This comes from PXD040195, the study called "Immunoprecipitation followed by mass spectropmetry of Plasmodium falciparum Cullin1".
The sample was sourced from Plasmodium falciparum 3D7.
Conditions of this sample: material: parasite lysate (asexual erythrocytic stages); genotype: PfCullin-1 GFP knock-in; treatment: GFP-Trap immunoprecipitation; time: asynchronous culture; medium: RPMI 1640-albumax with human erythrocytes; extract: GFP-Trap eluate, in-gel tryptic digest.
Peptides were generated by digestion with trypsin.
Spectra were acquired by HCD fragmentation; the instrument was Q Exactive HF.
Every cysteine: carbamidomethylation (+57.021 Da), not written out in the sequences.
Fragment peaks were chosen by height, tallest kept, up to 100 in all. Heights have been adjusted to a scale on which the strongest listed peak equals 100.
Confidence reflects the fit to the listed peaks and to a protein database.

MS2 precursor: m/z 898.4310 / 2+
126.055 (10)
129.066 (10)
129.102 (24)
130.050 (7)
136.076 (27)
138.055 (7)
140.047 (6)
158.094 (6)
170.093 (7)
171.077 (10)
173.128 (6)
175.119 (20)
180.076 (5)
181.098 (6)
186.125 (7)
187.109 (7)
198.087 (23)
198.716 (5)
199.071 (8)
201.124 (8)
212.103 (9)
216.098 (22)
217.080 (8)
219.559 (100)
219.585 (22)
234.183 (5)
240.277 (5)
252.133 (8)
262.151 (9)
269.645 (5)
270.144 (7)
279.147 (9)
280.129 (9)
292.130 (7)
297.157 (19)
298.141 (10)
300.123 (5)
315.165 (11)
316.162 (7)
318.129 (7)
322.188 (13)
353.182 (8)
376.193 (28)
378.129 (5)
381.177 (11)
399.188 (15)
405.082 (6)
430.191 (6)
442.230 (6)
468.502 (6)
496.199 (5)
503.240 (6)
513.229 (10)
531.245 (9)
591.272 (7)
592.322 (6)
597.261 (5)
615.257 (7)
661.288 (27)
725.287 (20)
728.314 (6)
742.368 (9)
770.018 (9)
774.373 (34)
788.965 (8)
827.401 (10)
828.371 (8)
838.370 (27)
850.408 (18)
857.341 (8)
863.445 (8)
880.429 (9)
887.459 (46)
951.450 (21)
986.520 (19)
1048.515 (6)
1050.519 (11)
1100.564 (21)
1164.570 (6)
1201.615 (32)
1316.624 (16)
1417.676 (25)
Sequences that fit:
#1 QSVTDTNVILSM(+15.99)DNSR: 0.99
PTMs: oxidation on M12
Calculated monoisotopic mass: 1794.8418 Da
Matched intensity: 47%
Cleavages seen: 11 of 15
Precursor neutral mass: 1794.847 Da
Stretches of unproven order: Q1-S2, T4-D5, S11-D13
Fragment matches: 175.119 y1, 262.151 y2, 376.193 y3, 725.287 y6, 838.370 y7, 951.450 y8, 1050.519 y9, 1164.570 y10, 216.098 b2, 315.165 b3, 531.245 b5, 158.094 y1-NH3, 661.288 y6-CH4SO, 774.373 y7-CH4SO, 887.459 y8-CH4SO, 986.520 y9-CH4SO, 1100.564 y10-CH4SO, 1201.615 y11-CH4SO, 198.087 b2-H2O, 199.071 b2-NH3, 297.157 b3-H2O, 298.141 b3-NH3, 399.188 b4-NH3, 513.229 b5-H2O, 615.257 b6-NH3, 728.314 b7-H2O, 827.401 b8-H2O, 828.371 b8-NH3, 318.129 int(TDT), 430.191 int(DTNV)